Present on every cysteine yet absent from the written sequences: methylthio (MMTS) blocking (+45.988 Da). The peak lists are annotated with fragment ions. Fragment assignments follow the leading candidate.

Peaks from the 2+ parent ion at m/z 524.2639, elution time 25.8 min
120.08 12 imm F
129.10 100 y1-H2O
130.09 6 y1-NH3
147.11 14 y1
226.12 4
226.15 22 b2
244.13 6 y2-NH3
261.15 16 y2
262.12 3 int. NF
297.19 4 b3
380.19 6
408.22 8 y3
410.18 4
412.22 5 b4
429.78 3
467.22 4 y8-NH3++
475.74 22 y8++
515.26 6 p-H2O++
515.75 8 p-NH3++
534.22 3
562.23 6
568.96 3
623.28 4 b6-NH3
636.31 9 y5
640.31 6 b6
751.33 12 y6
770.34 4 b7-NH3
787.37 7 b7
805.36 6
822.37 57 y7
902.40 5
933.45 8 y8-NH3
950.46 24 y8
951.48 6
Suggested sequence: PKADNNFNK
Assignment confidence: almost certain, 99%
Not ruled out: none
Modified residues: none; Molecular formula: C45H70N14O15; Mass error: -1.2 ppm; Matched intensity: 89%; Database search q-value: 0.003; Organism: Staphylococcus aureus; Measured neutral mass: 1046.513 Da

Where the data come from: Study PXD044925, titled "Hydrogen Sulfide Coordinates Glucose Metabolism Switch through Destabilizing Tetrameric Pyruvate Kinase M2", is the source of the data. Species: Homo sapiens. Protease: trypsin. The fragmentation method was HCD.